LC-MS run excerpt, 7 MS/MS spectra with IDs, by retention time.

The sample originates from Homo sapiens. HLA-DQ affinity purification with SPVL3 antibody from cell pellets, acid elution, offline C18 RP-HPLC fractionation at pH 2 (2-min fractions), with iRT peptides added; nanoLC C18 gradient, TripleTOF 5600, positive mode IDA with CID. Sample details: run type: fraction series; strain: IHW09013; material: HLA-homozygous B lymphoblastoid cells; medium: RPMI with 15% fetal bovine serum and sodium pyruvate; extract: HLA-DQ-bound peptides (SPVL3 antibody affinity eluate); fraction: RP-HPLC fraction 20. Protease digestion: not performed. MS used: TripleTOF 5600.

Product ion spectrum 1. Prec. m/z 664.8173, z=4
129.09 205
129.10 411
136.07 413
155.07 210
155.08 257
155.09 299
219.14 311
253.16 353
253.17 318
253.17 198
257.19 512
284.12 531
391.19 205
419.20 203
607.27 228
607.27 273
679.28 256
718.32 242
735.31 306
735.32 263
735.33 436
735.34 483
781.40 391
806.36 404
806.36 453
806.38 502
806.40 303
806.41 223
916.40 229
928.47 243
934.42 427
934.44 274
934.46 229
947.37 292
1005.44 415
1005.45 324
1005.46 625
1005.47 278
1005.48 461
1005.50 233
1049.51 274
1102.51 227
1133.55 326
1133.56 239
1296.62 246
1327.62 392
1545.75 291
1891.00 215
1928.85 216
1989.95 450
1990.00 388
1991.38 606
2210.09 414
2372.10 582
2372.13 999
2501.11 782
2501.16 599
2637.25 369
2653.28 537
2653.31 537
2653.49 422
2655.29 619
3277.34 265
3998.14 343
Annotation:
391.19: y(3)
607.27: y(5)
735.33: y(6)
806.36: y(7)
934.42: y(8)
1005.46: y(9)
1133.55: y(10)
1296.62: y(11)
2210.09: y(18)
155.08: b(2)
284.12: b(3)
136.07: immonium Y
Top hit: GPEYWDRNTQIYKAQAQTDRES [99%]
Neutral mass: 2655.240 Da

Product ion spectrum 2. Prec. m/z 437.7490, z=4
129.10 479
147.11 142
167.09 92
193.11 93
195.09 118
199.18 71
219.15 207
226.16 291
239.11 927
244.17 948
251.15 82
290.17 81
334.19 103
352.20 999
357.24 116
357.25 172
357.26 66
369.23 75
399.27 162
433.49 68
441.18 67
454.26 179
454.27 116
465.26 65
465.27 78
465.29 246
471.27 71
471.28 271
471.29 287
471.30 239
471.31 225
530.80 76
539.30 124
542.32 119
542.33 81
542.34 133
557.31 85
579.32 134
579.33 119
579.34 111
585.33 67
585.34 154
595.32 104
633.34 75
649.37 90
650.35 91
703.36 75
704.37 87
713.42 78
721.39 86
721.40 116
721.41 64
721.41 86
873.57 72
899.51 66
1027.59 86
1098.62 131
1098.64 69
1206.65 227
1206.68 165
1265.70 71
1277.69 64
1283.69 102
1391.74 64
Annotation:
147.11: y(1)
244.17: y(2)
357.25: y(3)
471.29: y(4)
542.33: y(5)
899.51: y(8)
1027.59: y(9)
1098.62: y(10)
585.33: y(11)^2
1283.69: y(12)
239.11: b(2)
352.20: b(3)
465.29: b(4)
579.32: b(5)
290.17: b(5)^2
650.35: b(6)
721.40: b(7)
539.30: b(10)^2
1206.65: b(11)
1277.69: b(12)
1391.74: b(13)
129.10: y(1)-H2O
226.16: y(2)-H2O
454.26: y(4)-NH3
1265.70: y(12)-H2O
334.19: b(3)-H2O
633.34: b(6)-NH3
704.37: b(7)-NH3
530.80: b(10)-NH3^2
595.32: b(11)-NH3^2
433.49: prec-NH3^4
251.15: internal-HL
Top hit: THLINAAKLDEANLPK [99%]
Neutral mass: 1746.967 Da

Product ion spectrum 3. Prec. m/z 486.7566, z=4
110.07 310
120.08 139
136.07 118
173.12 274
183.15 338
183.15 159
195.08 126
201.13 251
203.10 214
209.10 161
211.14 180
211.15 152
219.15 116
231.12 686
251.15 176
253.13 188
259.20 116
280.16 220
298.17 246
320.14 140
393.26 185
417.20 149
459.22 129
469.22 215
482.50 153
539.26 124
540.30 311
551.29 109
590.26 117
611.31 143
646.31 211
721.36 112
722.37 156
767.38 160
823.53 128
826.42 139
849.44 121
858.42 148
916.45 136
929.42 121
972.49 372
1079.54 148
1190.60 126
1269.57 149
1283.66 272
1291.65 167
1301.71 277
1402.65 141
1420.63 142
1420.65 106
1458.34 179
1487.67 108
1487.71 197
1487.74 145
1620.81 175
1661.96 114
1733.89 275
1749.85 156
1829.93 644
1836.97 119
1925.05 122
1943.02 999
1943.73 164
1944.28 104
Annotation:
253.13: y(2)
1190.60: y(10)
1291.65: y(11)
646.31: y(11)^2
1420.65: y(12)
767.38: y(13)^2
1620.81: y(14)
1733.89: y(15)
211.15: b(2)
1402.65: y(12)-H2O
858.42: y(15)-H2O^2
393.26: b(4)-H2O
722.37: b(13)-NH3^2
183.15: a(2)
482.50: prec-NH3^4
540.30: internal-PISLE
110.07: immonium H
Top hit: IPISLETQAHIQECKHP [90%]
Neutral mass: 1942.997 Da

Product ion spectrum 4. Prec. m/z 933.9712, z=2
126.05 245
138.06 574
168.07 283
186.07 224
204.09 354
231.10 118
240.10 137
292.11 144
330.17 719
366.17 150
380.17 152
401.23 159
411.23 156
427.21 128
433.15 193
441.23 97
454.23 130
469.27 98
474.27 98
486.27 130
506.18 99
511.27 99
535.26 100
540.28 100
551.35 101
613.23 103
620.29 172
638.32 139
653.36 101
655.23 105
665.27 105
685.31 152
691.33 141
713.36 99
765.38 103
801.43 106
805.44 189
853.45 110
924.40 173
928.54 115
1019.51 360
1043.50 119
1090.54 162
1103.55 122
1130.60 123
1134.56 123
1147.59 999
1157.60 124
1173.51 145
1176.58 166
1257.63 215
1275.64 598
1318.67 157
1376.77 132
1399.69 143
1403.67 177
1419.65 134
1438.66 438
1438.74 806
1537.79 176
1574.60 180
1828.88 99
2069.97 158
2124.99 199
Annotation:
620.29: y(5)
691.33: y(6)
1019.51: y(9)
1090.54: y(10)
1147.59: y(11)
1275.64: y(12)
638.32: y(12)^2
1438.66: y(13)
1537.79: y(14)
330.17: b(3)
1176.58: b(11)
1257.63: y(12)-H2O
411.23: b(4)-H2O
Top hit: TDLVYQGASLQAQTDRT [99%]
Neutral mass: 1865.928 Da

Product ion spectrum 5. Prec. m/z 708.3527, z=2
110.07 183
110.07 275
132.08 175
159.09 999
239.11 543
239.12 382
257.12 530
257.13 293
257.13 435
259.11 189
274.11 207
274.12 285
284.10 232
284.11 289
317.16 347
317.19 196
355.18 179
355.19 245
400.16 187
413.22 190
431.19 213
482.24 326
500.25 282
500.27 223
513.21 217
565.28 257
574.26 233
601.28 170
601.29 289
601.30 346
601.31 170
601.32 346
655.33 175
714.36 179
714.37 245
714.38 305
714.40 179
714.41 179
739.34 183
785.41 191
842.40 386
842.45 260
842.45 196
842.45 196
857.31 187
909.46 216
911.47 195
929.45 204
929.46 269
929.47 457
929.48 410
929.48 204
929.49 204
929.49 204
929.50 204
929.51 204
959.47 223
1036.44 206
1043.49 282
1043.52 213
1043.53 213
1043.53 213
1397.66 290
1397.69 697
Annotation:
257.13: y(2)
413.22: y(4)
500.25: y(5)
601.29: y(6)
714.37: y(7)
785.41: y(8)
842.45: y(9)
929.47: y(10)
1043.52: y(11)
574.26: b(5)
239.12: y(2)-H2O
482.24: y(5)-H2O
911.47: y(10)-H2O
355.18: b(3)-H2O
1043.49: b(11)-NH3
259.11: internal-NSG
110.07: immonium H
159.09: immonium W
Top hit: VSWNSGALTSGVHT [99%]
Neutral mass: 1414.691 Da

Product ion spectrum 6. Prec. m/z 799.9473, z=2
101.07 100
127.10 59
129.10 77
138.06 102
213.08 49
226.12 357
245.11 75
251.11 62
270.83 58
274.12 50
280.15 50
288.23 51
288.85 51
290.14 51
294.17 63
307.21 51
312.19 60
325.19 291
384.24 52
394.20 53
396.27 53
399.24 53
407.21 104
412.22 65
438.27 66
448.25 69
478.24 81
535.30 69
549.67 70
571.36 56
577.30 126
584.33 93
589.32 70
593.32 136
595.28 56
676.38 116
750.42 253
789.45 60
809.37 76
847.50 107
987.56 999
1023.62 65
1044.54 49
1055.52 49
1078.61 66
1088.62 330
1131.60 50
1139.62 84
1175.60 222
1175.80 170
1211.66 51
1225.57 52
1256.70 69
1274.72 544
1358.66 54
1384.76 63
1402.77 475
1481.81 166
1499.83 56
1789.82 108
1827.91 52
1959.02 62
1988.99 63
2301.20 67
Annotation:
448.25: y(4)
577.30: y(5)
676.38: y(6)
789.45: y(7)
987.56: y(9)
1088.62: y(10)
1175.60: y(11)
1274.72: y(12)
1402.77: y(13)
1499.83: y(14)
750.42: y(14)^2
325.19: b(3)
1256.70: y(12)-H2O
1384.76: y(13)-H2O
1481.81: y(14)-H2O
226.12: internal-PQ
312.19: internal-PTL
Top hit: VPQVSTPTLVEVSRS [99%]
Neutral mass: 1597.880 Da

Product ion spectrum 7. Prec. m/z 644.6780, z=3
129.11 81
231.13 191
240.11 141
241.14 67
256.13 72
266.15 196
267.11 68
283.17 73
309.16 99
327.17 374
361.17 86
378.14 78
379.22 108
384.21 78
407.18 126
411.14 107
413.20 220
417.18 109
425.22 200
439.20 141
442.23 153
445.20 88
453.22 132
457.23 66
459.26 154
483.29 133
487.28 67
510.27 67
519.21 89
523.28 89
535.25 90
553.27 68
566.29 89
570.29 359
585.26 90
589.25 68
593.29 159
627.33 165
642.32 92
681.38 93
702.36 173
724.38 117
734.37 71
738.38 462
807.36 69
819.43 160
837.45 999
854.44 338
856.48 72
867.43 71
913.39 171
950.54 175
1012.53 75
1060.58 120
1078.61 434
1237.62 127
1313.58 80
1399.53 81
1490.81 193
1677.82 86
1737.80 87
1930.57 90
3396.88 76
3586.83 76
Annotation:
854.44: y(8)
442.23: b(5)
570.29: b(6)
738.38: b(8)
837.45: b(9)
950.54: b(10)
1078.61: b(11)
1490.81: b(15)
327.17: y(3)-H2O
425.22: y(4)-NH3
553.27: b(6)-NH3
819.43: b(9)-H2O
1060.58: b(11)-H2O
413.20: internal-PSVE
510.27: internal-PSVEP
Top hit: LPGSSQPAVLQPSVEPTQP [90%]
Neutral mass: 1931.012 Da